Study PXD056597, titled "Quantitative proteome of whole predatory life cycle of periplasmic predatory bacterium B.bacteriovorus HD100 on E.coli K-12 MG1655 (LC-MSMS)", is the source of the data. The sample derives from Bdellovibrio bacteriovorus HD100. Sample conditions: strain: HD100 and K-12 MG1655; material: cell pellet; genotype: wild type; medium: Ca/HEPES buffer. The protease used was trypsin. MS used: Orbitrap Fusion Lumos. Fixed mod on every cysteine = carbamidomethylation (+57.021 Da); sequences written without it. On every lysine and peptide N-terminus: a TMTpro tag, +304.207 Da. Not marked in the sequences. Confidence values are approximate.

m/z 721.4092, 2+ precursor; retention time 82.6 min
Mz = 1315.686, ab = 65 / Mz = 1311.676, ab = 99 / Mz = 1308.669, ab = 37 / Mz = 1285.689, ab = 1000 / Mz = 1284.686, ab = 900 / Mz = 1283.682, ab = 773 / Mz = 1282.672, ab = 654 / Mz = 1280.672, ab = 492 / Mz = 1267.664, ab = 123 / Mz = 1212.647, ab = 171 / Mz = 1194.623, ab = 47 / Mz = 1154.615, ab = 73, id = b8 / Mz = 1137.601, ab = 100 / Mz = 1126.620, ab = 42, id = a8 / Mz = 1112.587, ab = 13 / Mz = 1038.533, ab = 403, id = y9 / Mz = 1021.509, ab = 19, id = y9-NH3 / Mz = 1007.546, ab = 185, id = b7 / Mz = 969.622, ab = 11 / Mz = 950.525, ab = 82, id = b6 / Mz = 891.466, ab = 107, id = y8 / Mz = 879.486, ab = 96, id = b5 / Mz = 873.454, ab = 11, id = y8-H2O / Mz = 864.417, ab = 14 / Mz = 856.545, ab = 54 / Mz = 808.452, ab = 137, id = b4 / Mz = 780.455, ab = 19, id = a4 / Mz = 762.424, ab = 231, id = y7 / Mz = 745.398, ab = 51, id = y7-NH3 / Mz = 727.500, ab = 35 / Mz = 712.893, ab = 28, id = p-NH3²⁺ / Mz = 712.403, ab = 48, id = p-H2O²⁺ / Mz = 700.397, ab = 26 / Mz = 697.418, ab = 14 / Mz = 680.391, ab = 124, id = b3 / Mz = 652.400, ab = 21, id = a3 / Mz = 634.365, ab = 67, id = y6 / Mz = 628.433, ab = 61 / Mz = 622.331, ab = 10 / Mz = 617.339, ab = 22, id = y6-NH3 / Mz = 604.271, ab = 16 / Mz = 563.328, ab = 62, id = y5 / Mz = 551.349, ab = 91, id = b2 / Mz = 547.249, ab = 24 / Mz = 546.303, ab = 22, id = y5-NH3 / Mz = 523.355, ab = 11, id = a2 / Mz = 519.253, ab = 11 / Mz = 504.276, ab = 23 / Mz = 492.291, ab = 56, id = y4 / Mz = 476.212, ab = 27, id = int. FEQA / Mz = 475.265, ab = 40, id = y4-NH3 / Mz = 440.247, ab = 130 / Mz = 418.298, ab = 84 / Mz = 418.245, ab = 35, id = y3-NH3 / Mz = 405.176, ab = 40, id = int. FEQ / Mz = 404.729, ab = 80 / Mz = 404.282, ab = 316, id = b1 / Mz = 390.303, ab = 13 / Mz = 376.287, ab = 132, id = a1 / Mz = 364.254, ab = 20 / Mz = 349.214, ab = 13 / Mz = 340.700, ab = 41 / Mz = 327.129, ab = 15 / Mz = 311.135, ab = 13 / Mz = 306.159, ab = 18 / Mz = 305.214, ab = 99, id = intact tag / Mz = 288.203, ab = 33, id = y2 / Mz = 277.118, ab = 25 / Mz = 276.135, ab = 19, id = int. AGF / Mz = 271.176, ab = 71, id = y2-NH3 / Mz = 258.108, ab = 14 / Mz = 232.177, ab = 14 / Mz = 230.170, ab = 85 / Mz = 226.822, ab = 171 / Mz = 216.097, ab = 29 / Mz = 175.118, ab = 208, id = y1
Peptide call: VFEQAAGFLR
Posterior probability: 99%
Chemical formula: C61[13C]7H105N15[15N]2O17 | Theoretical neutral mass: 1440.8050 Da | Error: -0.8 ppm | Cleavages seen: 9 of 9 | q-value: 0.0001 | Taxon: Bdellovibrio bacteriovorus | Observed mass: 1440.804 Da | Order taken from the database: none